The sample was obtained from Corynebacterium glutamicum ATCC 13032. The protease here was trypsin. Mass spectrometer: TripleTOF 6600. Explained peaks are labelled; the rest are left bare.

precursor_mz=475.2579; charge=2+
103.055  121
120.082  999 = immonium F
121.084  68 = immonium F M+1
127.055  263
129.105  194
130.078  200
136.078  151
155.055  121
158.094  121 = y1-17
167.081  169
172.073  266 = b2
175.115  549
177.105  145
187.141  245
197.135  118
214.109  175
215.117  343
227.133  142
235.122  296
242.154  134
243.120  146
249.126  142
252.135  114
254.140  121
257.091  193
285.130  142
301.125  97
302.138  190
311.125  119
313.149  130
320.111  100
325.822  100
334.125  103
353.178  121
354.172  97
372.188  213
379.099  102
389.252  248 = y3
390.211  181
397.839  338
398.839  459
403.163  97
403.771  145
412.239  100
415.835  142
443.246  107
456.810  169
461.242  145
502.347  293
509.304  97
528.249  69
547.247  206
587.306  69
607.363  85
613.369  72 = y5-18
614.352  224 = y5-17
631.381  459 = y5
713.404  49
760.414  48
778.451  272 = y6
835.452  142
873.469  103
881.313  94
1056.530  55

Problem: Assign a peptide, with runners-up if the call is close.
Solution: NGFEITLR
Confidence in the match: 0.99

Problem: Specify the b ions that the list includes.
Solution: b2.

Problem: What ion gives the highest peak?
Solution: At m/z 120.082: immonium F, corresponding to the immonium ion of phenylalanine.

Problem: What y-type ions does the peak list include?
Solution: y3, y5 and y6.

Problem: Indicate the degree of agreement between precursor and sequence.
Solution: The calculated m/z comes out at 475.2587, for an error of -1.7 ppm.